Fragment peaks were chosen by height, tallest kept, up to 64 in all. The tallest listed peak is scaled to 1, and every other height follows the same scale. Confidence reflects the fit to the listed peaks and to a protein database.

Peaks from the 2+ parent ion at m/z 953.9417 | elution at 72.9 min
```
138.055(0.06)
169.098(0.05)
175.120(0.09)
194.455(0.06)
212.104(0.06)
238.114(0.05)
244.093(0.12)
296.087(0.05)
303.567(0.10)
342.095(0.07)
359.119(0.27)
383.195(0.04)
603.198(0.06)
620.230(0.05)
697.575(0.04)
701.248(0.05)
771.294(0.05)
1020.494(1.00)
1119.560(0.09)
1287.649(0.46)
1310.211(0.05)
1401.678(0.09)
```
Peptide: DQDFNPAVPLAENFC[Propionamide]R
How sure: probable
Other candidates: none found
Molecular formula: C83H123N23O27S | Theoretical neutral mass: 1905.8679 Da | Explained intensity: 80% | Cleavages seen: 6 of 15 | Observed mass: 1905.869 Da
Peak annotations: internal-PA 169.098; y1 175.120; internal-NP 212.104; b2 244.093; b3-NH3 342.095; b3 359.119; b5-NH3 603.198; b5 620.230; b7-NH3 771.294; y8 1020.494; y9 1119.560; y11 1287.649

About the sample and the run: The sample analysed here came from Bos taurus. The sample: strain: German Holstein; material: kidney cortex and medulla; medium: total mixed ration, 15% crude protein. Proteins were subjected to digestion with trypsin. The instrument used was Q Exactive HF.